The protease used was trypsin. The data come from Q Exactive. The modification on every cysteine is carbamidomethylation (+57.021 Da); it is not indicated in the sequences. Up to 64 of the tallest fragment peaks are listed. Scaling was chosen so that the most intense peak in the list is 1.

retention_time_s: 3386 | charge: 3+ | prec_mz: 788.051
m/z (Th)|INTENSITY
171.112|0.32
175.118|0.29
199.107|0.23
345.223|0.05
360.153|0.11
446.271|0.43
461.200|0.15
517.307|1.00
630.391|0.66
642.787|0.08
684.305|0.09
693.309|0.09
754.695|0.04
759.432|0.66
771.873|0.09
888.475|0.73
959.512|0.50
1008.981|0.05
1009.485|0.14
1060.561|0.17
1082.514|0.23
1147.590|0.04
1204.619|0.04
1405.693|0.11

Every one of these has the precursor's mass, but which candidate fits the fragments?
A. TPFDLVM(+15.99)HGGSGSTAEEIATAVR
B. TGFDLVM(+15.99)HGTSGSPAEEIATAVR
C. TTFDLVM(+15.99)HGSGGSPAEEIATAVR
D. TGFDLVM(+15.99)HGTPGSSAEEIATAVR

Answer: A, TPFDLVM(+15.99)HGGSGSTAEEIATAVR.

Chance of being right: 0.99
Annotation: 171.112 = a2 | 175.118 = y1 | 199.107 = b2 | 345.223 = y3 | 360.153 = internal PFD | 446.271 = y4 | 461.200 = b4 | 517.307 = y5 | 630.391 = y6 | 642.787 = b13-H2O++ | 693.309 = b14-H2O++ | 759.432 = y7 | 771.873 = y16++ | 888.475 = y8 | 959.512 = y9 | 1008.981 = y20++ | 1060.561 = y10 | 1082.514 = y21++ | 1147.590 = y11 | 1204.619 = y12 | 1405.693 = y15